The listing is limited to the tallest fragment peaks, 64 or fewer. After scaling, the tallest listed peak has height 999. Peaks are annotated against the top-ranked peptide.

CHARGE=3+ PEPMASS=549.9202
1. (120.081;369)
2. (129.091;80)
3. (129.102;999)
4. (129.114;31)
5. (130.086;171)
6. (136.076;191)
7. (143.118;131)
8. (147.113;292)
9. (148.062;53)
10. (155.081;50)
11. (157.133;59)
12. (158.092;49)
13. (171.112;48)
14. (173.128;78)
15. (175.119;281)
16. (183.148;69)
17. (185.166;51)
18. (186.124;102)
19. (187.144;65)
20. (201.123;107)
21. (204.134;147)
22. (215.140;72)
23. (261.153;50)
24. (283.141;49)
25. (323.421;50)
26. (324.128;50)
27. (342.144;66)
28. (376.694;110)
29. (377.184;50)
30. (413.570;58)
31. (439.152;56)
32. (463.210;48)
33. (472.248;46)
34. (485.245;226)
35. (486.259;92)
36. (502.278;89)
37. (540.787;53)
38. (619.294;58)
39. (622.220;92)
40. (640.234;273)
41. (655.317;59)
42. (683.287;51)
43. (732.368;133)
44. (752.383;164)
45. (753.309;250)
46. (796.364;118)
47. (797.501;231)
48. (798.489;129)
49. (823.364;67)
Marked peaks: y(1)-H2O at 129.10, y(1)-NH3 at 130.09, y(1) at 147.11, y(2) at 261.15, b(3) at 324.13, y(6)(2+) at 342.14, b(4) at 439.15, y(5)-CH4SO at 472.25, b(6)-H2O at 622.22, b(6) at 640.23, y(6) at 683.29, y(7)-CH4SO at 732.37, b(7) at 753.31, y(7) at 796.36
Candidate sequences:
1. DHADSNIVIM[Oxidation]M[Oxidation]AGNK [99%]
Mods: oxidation on M10 and oxidation on M11
Error: -0.3 ppm
Observed mass: 1646.739 Da
Residues the ladder does not order: D1-A3, S5-N6, M10-G13

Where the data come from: Sample origin: Arabidopsis thaliana. Digestion protease: trypsin. Spectra were recorded on Orbitrap Exploris 480 using HCD fragmentation.